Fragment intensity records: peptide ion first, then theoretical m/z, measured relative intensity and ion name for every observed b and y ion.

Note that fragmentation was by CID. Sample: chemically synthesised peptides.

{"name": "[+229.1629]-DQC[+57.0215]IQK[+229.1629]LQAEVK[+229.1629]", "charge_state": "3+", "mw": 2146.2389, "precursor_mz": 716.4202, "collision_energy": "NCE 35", "msms": [[345.197, 24, "b1"], [376.276, 30, "y1"], [473.256, 8, "b2"], [475.344, 36, "y2"], [604.387, 24, "y3"], [616.347, 82, "b6++"], [633.286, 15, "b3"], [637.416, 22, "y7++"], [672.889, 66, "b7++"], [675.424, 47, "y4"], [701.445, 10, "y8++"], [736.918, 100, "b8++"], [746.370, 12, "b4"], [757.987, 11, "y9++"], [772.437, 43, "b9++"], [803.482, 30, "y5"], [836.958, 96, "b10++"], [874.429, 15, "b5"], [886.492, 20, "b11++"], [902.032, 32, "y11++"], [916.567, 26, "y6"], [1231.687, 2, "b6"], [1273.824, 3, "y7"], [1344.771, 3, "b7"], [1472.830, 2, "b8"], [1543.867, 1, "b9"]]}

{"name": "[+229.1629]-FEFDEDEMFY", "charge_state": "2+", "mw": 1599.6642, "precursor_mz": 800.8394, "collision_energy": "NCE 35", "msms": [[329.150, 20, "y2"], [460.190, 4, "y3"], [506.281, 6, "b2"], [589.233, 5, "y4"], [653.350, 7, "b3"], [704.260, 1, "y5"], [768.377, 10, "b4"], [833.302, 1, "y6"], [897.419, 11, "b5"], [948.329, 4, "y7"], [1012.446, 5, "b6"], [1141.489, 68, "b7"], [1272.529, 100, "b8"], [1419.598, 2, "b9"]]}

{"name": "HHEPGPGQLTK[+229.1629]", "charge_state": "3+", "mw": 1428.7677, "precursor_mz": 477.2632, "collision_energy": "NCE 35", "msms": [[239.165, 13, "y2++"], [251.114, 1, "b4++"], [275.125, 14, "b2"], [295.707, 6, "y3++"], [328.151, 9, "b6++"], [356.662, 9, "b7++"], [359.737, 4, "y4++"], [376.276, 48, "y1"], [388.247, 2, "y5++"], [404.168, 13, "b3"], [420.691, 100, "b8++"], [436.774, 16, "y6++"], [465.285, 60, "y7++"], [501.220, 2, "b4"], [513.811, 25, "y8++"], [527.757, 30, "b10++"], [558.242, 14, "b5"], [578.332, 10, "y9++"], [590.407, 40, "y3"], [646.862, 2, "y10++"], [712.316, 7, "b7"], [718.466, 3, "y4"], [775.488, 2, "y5"], [840.375, 11, "b8"]]}

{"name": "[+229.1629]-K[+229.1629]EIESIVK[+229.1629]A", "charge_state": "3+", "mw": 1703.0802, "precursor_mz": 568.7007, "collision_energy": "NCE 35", "msms": [[294.218, 5, "b1++"], [358.739, 81, "b2++"], [415.281, 27, "b3++"], [447.313, 38, "y2"], [479.802, 100, "b4++"], [523.318, 86, "b5++"], [546.381, 54, "y3"], [559.337, 6, "y8++"], [579.860, 44, "b6++"], [587.428, 2, "b1"], [629.395, 31, "b7++"], [659.465, 14, "y4"], [716.471, 5, "b2"], [746.497, 38, "y5"], [829.555, 4, "b3"], [875.540, 25, "y6"], [958.597, 5, "b4"], [988.624, 11, "y7"], [1045.629, 4, "b5"], [1117.667, 4, "y8"], [1158.714, 4, "b6"], [1257.782, 6, "b7"]]}

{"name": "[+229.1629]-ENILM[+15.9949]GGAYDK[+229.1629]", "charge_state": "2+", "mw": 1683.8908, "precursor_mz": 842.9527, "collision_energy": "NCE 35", "msms": [[359.213, 14, "b1"], [376.276, 100, "y1"], [473.256, 14, "b2"], [586.340, 29, "b3"], [654.366, 14, "y3"], [699.424, 43, "b4"], [782.425, 29, "y5"], [986.481, 29, "y7"], [1099.566, 14, "y8"], [1309.630, 71, "b10"], [1326.693, 14, "y10"]]}

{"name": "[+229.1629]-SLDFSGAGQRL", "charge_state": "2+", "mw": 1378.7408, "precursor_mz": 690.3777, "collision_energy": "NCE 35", "msms": [[317.202, 8, "b1"], [430.286, 6, "b2"], [473.283, 4, "y4"], [544.320, 7, "y5"], [545.313, 100, "b3"], [601.342, 5, "y6"], [624.830, 22, "b10++"], [692.382, 1, "b4"], [779.414, 8, "b5"], [835.442, 88, "y8"], [836.435, 38, "b6"], [907.472, 16, "b7"], [950.469, 11, "y9"], [964.494, 6, "b8"], [1063.553, 7, "y10"], [1092.552, 6, "b9"]]}

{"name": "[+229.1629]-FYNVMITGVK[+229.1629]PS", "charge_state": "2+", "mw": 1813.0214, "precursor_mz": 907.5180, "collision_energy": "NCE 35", "msms": [[377.239, 4, "b1"], [540.302, 4, "b2"], [560.361, 4, "y3"], [654.345, 11, "b3"], [659.429, 1, "y4"], [716.450, 7, "y5"], [753.413, 13, "b4"], [806.470, 100, "b10++"], [817.498, 12, "y6"], [854.997, 4, "b11++"], [884.454, 13, "b5"], [930.582, 6, "y7"], [997.538, 13, "b6"], [1061.623, 11, "y8"], [1098.586, 7, "b7"], [1155.607, 4, "b8"], [1160.691, 3, "y9"], [1254.675, 9, "b9"], [1274.734, 4, "y10"], [1437.797, 4, "y11"]]}

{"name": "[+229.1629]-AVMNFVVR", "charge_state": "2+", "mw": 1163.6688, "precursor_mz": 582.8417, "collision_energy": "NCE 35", "msms": [[175.119, 28, "y1"], [274.187, 6, "y2"], [301.207, 39, "b1"], [373.256, 9, "y3"], [383.207, 9, "y6++"], [400.276, 26, "b2"], [432.742, 5, "y7++"], [520.324, 12, "y4"], [531.316, 21, "b3"], [634.367, 14, "y5"], [645.359, 59, "b4"], [765.408, 41, "y6"], [792.428, 76, "b5"], [864.476, 57, "y7"], [891.496, 100, "b6"], [990.564, 79, "b7"]]}

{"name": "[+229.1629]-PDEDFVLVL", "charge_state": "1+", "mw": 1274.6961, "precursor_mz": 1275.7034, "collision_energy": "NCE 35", "msms": [[442.250, 8, "b2"], [571.292, 3, "b3"], [686.319, 30, "b4"], [833.388, 23, "b5"], [932.456, 51, "b6"], [1045.540, 78, "b7"], [1144.609, 100, "b8"]]}